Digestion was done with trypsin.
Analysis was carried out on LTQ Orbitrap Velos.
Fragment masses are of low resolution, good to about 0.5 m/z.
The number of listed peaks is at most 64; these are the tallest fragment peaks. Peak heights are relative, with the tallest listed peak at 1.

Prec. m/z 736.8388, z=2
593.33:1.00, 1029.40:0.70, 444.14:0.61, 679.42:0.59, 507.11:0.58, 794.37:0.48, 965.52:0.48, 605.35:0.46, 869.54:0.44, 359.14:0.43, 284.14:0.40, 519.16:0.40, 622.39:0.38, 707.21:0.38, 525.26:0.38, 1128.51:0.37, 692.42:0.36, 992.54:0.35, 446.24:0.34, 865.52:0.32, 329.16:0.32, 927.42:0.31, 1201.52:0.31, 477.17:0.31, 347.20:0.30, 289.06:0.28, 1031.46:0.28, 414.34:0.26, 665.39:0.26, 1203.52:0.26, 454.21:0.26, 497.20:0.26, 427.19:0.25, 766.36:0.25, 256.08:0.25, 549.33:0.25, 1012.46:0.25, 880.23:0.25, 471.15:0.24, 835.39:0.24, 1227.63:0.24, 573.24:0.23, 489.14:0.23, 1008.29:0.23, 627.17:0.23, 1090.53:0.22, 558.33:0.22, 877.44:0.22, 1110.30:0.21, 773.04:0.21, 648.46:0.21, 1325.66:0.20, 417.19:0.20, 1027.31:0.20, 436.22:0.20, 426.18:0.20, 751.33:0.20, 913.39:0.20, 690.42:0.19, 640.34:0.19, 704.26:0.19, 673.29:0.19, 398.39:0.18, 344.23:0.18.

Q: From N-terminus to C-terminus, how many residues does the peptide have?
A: 12 residues.

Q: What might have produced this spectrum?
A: DRGDC(cam)FEFTLGR 99%

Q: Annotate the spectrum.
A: [(329.16, "b3"), (426.18, "b4-H2O"), (427.19, "b4-NH3"), (444.14, "b4"), (446.24, "y4"), (573.24, "y9(2+)"), (593.33, "y5"), (679.42, "y11(2+)"), (751.33, "b6"), (869.54, "y7"), (880.23, "b7"), (1012.46, "y8-NH3"), (1027.31, "b8"), (1029.40, "y8"), (1128.51, "b9"), (1201.52, "y10")]

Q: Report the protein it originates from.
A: peptidylprolyl isomerase (CGC20_8565, A0A504X156), residues 78 to 89.